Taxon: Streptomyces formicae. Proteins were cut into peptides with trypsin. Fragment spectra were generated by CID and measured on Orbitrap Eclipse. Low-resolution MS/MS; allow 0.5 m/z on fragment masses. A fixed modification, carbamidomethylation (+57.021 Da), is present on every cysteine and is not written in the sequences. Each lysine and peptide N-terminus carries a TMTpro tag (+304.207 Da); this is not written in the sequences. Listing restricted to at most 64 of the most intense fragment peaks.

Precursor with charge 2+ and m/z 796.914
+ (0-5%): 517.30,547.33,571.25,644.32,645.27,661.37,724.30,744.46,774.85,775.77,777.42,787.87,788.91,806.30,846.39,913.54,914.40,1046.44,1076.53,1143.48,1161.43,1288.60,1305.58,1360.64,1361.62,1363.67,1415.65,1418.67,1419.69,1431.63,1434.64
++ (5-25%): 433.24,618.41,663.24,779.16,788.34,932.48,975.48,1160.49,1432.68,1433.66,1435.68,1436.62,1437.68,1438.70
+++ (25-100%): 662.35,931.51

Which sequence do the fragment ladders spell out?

Precursor m/z 796.914 at 2+ works out to 1591.813 Da neutral mass.

From the C-terminus, the y series, with water plus one proton (19.018) as its origin:
y? 517.30: +498.28 = an unread stretch
y? 618.41: +101.11 = T
y? 931.51: +313.10 = an unread stretch
y? 1046.44: +114.93 = D
Remaining mass between the last y ion and MH+: 546.38 = perhaps E + L/I, or N + Q, after taking off the terminal +304.21 (order unknown)

Series: b; read from: N-terminus; start: a proton (1.007):
b1 433.24: +432.23 = Q with the terminal +304.21
b2 547.33: +114.09 = N
b3 662.35: +115.02 = D
b5 846.39: +184.04 = perhaps A + L/I, or P + S (order unknown)
b6 975.48: +129.09 = E
b7 1076.53: +101.05 = T
b9 1305.58: +229.05 = perhaps D + N, or Q + T (order unknown)
b10 1418.67: +113.09 = L/I
The whole peptide (MH+ - H2O) lies 156.14 above the last b ion, matching R

Combined: QND<184.04>ET<229.05>LR. These steps give only the mass of each gap. I and L are not distinguished.

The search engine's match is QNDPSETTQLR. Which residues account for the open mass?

- PS: calculated 184.085, observed 184.04
- TQ: calculated 229.106, observed 229.05
Peptide mass: 1591.813 Da (calculated).

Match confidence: almost certain
Ions assigned:
m/z 517.30: y4
m/z 618.41: y5 +T
m/z 931.51: y8 +PSE
m/z 1046.44: y9 +D
m/z 433.24: b1 +Q
m/z 547.33: b2 +N
m/z 662.35: b3 +D
m/z 846.39: b5 +PS
m/z 975.48: b6 +E
m/z 1076.53: b7 +T
m/z 1305.58: b9 +TQ
m/z 1418.67: b10 +L
m/z 913.54: y8-H2O
m/z 644.32: b3-H2O
m/z 645.27: b3-NH3
m/z 1288.60: b9-NH3
m/z 1160.49: y10 or b8-NH3
m/z 787.87: p-H2O²⁺
m/z 663.24: b3 iso1
m/z 932.48: y8 iso1
m/z 1419.69: b10 iso1